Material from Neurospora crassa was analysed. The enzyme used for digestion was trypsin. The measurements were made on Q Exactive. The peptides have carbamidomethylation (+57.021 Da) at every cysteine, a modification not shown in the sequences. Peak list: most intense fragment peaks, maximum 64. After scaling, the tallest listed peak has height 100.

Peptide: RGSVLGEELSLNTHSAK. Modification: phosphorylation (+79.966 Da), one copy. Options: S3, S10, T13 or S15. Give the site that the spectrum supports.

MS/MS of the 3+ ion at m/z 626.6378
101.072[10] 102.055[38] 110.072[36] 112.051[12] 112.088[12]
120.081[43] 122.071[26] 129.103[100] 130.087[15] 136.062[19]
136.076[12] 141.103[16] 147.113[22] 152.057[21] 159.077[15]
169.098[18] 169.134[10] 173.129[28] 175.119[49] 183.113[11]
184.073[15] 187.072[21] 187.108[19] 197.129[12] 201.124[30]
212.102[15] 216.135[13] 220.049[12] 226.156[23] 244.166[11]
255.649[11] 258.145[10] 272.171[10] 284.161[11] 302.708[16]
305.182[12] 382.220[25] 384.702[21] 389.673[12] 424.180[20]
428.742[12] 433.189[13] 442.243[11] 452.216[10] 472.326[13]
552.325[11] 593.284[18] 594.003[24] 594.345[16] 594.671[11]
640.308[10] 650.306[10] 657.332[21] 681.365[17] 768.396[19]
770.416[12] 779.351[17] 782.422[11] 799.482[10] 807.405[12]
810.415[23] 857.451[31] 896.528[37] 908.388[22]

The observation of b5 at 593.284, y8 at 857.451 and b8 at 908.388 is consistent with S3 and inconsistent with S10. The modification must be on S3, not on T13, to fit y6 at 657.332, y8 at 857.451 and b8 at 908.388. The ions y6 at 657.332, y8 at 857.451 and b8 at 908.388 fit S3 and not S15. The modification is assigned to S3: RGS[+79.9663]VLGEELSLNTHSAK.

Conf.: 0.90
Fragment annotation: 102.055: immonium E | 110.072: immonium H | 112.088: immonium R-NH3 | 129.103: y1-H2O | 130.087: y1-NH3 | 147.113: y1 | 201.124: y2-NH3 | 305.182: y3 | 382.220: b4-H3PO4 | 442.243: y4 | 552.325: b6-H3PO4 | 593.284: b5 | 640.308: y6-NH3 | 650.306: b6 | 657.332: y6 | 681.365: b7-H3PO4 | 770.416: y7 | 779.351: b7 | 810.415: b8-H3PO4 | 857.451: y8 | 908.388: b8